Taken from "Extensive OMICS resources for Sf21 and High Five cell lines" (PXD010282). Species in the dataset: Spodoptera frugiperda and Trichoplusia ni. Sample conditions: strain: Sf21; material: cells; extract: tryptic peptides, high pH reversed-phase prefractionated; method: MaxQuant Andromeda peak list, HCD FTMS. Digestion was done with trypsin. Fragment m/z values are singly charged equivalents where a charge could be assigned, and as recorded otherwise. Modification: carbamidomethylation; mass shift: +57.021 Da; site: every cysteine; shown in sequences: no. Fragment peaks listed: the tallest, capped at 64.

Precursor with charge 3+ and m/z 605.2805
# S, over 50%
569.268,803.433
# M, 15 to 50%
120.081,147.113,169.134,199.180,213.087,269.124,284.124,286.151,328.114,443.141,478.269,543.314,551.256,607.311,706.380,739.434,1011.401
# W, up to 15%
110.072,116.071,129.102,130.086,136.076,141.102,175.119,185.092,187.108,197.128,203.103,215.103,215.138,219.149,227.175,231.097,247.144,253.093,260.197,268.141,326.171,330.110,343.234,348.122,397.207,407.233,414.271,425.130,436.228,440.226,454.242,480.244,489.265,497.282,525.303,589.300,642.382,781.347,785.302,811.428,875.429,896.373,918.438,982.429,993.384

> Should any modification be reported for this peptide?
No, none to report.

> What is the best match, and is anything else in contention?
ERPADPDDDPVESMLK
Probability: 0.99

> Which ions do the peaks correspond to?
- 569.27: b5
- 803.43: y7
- 607.31: y5
- 551.26: b5-H2O
- 1011.40: b9
- 169.13: internal PV-CO
- 213.09: internal DP
- 443.14: internal DPDD
- 706.38: y6
- 269.12: b2-NH3
- 328.11: internal DPD
- 286.15: b2
- 478.27: y4
- 147.11: y1
- 284.12: internal PAD
- 129.10: y1-H2O
- 260.20: y2
- 197.13: internal PV
- 896.37: b8
- 993.38: b9-H2O
- 185.09: internal DP-CO
- 781.35: b7
- 589.30: y5-H2O
- 130.09: y1-NH3
- 326.17: internal PVE
- 440.23: internal RPAD
- 454.24: b4
- 330.11: internal ESM-H2O
- 348.12: internal ESM
- 268.14: b2-H2O
- 436.23: b4-H2O

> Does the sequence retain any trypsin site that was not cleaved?
No site was missed.

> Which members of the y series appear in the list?
y1, y2, y4, y5, y6 and y7.

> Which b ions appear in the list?
b2, b4, b5, b7, b8 and b9.